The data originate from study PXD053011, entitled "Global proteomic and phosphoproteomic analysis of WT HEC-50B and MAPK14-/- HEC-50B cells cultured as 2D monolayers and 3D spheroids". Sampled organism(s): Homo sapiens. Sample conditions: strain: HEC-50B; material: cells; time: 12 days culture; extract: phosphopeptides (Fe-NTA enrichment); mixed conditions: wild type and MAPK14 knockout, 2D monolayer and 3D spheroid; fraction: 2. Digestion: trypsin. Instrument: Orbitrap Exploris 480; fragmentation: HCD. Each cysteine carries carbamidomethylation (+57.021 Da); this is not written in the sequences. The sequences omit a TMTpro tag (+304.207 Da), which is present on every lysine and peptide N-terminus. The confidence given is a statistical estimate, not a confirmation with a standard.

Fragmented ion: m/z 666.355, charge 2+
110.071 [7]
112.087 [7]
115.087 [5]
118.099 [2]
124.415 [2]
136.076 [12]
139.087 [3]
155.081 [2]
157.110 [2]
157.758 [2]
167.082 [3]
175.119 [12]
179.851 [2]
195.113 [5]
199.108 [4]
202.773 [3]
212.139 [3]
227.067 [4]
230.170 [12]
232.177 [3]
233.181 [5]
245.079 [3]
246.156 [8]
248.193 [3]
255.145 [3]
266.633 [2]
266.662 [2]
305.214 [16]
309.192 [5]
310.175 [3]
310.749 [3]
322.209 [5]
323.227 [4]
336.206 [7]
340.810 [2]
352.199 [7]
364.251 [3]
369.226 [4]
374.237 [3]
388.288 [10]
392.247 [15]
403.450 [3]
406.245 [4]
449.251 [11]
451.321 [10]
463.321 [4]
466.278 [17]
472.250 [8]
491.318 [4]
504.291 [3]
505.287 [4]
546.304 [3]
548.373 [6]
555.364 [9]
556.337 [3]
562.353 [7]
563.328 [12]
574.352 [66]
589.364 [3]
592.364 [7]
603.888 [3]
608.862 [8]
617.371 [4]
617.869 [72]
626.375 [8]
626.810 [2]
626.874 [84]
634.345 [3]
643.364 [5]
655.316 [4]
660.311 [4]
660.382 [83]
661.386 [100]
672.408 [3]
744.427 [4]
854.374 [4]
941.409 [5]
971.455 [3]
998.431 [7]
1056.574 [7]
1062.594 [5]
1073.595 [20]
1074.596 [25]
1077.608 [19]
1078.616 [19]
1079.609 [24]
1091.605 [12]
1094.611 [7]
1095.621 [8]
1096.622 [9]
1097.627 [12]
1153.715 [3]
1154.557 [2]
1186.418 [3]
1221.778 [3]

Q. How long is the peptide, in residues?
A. The peptide has 9 residues.

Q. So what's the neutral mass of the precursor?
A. Applying (m/z − 1.00728) × 2 yields 1330.695 Da.

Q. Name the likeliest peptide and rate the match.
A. {"SVT(ph)PPPPPR": "99%"}

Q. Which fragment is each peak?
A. {"175.119": "y(1)", "369.226": "y(3)", "466.278": "y(4)", "563.328": "y(5)", "660.382": "y(6)", "392.247": "b(1)", "491.318": "b(2)", "157.110": "y(1)-H2O", "255.145": "y(2)-NH3", "352.199": "y(3)-NH3", "449.251": "y(4)-NH3", "546.304": "y(5)-NH3", "643.364": "y(6)-NH3", "574.352": "b(3)-H3PO4", "364.251": "a(1)", "463.321": "a(2)", "617.371": "prec-H3PO4^2", "112.087": "imm R-NH3", "305.214": "cleaved tag"}

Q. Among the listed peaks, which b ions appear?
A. b1 and b2.

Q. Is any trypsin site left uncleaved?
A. None were missed.

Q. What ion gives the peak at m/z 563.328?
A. Peak m/z 563.328 -> y(5): the last 5 residues (PPPPR), charge 1+.